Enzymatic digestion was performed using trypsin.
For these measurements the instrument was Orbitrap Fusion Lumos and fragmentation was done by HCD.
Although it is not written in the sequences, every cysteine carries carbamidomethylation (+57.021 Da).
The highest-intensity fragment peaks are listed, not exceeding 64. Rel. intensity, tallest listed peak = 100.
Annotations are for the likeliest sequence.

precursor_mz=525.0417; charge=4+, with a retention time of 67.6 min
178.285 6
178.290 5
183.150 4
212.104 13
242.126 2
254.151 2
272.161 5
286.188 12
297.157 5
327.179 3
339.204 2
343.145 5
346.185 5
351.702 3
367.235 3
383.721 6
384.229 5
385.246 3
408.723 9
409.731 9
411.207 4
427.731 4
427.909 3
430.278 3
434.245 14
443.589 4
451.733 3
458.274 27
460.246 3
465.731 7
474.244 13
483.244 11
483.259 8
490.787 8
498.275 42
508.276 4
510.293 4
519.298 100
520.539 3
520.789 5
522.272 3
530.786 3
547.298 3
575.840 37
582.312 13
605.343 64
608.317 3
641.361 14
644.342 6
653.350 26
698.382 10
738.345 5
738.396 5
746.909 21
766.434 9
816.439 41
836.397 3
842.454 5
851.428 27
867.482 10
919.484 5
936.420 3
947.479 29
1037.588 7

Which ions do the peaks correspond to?
| m/z | ion |
|---|---|
| 346.185 | y3 |
| 483.244 | y4 |
| 242.126 | y4²⁺ |
| 582.312 | y5 |
| 653.350 | y6 |
| 327.179 | y6²⁺ |
| 766.434 | y7 |
| 383.721 | y7²⁺ |
| 867.482 | y8 |
| 434.245 | y8²⁺ |
| 490.787 | y9²⁺ |
| 1037.588 | y10 |
| 519.298 | y10²⁺ |
| 575.840 | y11²⁺ |
| 384.229 | y11³⁺ |
| 641.361 | y12²⁺ |
| 427.909 | y12³⁺ |
| 698.382 | y13²⁺ |
| 746.909 | y14²⁺ |
| 498.275 | y14³⁺ |
| 547.298 | y15³⁺ |
| 458.274 | b4 |
| 605.343 | b5 |
| 351.702 | b6²⁺ |
| 816.439 | b7 |
| 408.723 | b7²⁺ |
| 947.479 | b8 |
| 474.244 | b8²⁺ |
| 530.786 | b9²⁺ |
| 510.293 | y10-H2O²⁺ |
| 738.396 | y14-NH3²⁺ |
| 465.731 | b8-NH3²⁺ |
| 522.272 | b9-NH3²⁺ |
| 430.278 | a4 |
| 919.484 | a8 |
| 520.539 | parent-H2O⁴⁺ |
| 520.789 | parent-NH3⁴⁺ |
| 212.104 | internal-PN |
| 254.151 | internal-GLT-H2O |
| 272.161 | internal-GLT |
| 343.145 | internal-PNM |
| 385.246 | internal-IGLT |

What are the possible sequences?
RSTIFPNMIGLTIAVHNGR
Probability: 99%

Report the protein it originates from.
Small ribosomal subunit protein uS19 (rpsS, P0A7U5), residues 37 to 55.

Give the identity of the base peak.
m/z 519.298, ion y10²⁺, the last 10 residues (GLTIAVHNGR), charge 2+.

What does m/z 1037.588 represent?
The ion y10 gives the peak at m/z 1037.588; it corresponds to the last 10 residues (GLTIAVHNGR), charge 1+.